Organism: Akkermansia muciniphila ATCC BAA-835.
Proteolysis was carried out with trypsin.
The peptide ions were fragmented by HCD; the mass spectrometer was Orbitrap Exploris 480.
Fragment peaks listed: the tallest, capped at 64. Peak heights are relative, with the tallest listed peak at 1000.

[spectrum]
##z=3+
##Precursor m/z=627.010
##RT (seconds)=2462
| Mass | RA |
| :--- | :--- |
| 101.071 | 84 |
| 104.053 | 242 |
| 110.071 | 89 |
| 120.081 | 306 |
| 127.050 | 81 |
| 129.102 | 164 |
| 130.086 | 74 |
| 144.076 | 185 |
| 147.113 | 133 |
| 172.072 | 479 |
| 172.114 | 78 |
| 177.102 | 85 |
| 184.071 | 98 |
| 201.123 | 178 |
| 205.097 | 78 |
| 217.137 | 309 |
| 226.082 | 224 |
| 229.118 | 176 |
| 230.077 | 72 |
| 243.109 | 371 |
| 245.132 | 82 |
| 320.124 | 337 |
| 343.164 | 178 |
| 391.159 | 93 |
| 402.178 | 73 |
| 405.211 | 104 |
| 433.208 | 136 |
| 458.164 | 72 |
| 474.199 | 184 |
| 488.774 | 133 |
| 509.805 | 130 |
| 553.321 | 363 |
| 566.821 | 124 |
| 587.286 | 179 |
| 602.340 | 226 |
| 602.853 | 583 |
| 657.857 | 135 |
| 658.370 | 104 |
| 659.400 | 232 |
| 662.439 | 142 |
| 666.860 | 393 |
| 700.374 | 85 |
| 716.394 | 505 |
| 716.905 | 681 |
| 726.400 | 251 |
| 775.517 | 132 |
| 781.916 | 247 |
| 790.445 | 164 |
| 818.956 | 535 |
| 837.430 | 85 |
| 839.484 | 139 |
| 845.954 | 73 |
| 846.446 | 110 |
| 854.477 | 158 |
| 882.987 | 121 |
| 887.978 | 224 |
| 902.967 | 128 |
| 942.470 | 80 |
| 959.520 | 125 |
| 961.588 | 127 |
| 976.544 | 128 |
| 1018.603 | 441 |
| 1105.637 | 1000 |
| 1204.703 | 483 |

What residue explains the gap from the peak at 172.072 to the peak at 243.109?
It works out to 71.037, which fits alanine (A) (residue mass 71.037).

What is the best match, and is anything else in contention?
NGAGFDIVSGGELFRVLK 99%

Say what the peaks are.
1105.637: y10 | 716.905: y13++ | 602.853: y11++ | 818.956: y15++ | 1204.703: y11 | 172.072: b2 | 1018.603: y9 | 243.109: b3 | 553.321: y10++ | 320.124: internal GFD | 120.081: Imm-F | 659.400: y12++ | 226.082: b3-NH3 | 144.076: a2 | 201.123: internal DI-CO | 229.118: internal DI | 129.102: y1-H2O | 790.445: y14++ | 854.477: y16++ | 662.439: y5 | 433.208: internal GFDI | 147.113: y1 | 775.517: y6 | 509.805: y9++ | 961.588: y8 | 882.987: y17++ | 391.159: internal AGFD | 177.102: internal GF-CO | 205.097: internal GF | 130.086: y1-NH3 | 845.954: y16-NH3++

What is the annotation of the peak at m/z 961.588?
The identity of the m/z 961.588 peak is y8: the last 8 residues (GELFRVLK), charge 1+.

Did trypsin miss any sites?
1 (after R15).